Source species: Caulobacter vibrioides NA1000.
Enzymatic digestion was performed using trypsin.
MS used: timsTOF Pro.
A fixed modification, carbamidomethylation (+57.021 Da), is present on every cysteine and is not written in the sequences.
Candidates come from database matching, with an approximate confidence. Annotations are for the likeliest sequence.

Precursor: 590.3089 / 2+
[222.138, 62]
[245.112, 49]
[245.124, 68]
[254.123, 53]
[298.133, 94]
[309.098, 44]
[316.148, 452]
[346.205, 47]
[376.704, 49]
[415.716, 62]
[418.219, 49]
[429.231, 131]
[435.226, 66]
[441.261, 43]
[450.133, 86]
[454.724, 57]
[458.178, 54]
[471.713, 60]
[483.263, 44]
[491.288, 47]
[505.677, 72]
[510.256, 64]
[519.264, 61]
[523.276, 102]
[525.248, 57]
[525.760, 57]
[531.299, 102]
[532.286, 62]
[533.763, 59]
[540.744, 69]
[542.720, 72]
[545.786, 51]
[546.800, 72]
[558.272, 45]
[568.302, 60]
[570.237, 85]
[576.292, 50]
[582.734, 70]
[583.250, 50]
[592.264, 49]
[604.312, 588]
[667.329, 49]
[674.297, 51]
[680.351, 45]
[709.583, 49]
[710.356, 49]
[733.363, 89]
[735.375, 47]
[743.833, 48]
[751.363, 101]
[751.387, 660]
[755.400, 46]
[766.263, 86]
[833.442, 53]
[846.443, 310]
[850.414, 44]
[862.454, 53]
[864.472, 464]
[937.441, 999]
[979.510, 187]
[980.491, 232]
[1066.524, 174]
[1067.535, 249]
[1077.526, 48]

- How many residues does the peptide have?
  10 residues.

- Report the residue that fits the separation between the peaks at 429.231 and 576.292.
  Difference 147.061, in line with phenylalanine (F) (residue mass 147.068).

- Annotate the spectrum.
    604.31 y5
  751.39 y6
  864.47 y7
  979.51 y8
  1066.52 y9
  533.76 y9++
  316.15 b3
  429.23 b4
  576.29 b5
  846.44 b7
  545.79 b9++
  525.25 y9-NH3++
  298.13 b3-H2O
  418.22 internal FNR
  531.30 internal LFNR

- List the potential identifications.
  1. LSDLFNRPFA	very strong

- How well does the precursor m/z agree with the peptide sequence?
  The expected m/z is 590.3115, making the error -4.4 ppm.